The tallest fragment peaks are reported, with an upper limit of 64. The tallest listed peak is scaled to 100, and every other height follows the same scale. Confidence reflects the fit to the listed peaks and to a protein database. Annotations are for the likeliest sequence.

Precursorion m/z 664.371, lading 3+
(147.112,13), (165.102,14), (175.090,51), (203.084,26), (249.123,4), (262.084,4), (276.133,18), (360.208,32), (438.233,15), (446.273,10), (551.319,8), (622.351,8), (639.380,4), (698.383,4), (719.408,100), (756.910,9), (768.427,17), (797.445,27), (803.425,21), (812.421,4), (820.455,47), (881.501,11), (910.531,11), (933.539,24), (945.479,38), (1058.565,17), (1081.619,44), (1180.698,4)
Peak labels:
- 147.112: y1 +K
- 438.233: y4 +GYA
- 551.319: y5 +I
- 622.351: y6 +A
- 719.408: y7 +P
- 360.208: y7^2
- 820.455: y8 +T
- 933.539: y9 +L
- 446.273: b4
- 945.479: b8
- 1058.565: b9 +L
- 803.425: y8-NH3
- 768.427: b14-H2O^2
Match: FGKLPWSELLTPAIGYAK - very strong
PTMs: none; Chemical formula: C97H147N21O24; Theoretical neutral mass: 1990.0928 Da; Bonds covered: 9 of 17; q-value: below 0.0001; From protein: Glutathione hydrolase proenzyme (ggt, Q88E09); Protein positions: 140-157; Species: Pseudomonas putida

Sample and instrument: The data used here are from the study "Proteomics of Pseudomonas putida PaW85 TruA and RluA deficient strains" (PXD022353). Sample organism: Pseudomonas putida KT2440. Conditions of this sample: strain: PaW85 (KT2440 isogenic); material: whole cells; genotype: truA deletion; medium: M9 glucose + casamino acids; time: mid-log phase. Enzyme: trypsin. Measured on LTQ Orbitrap XL.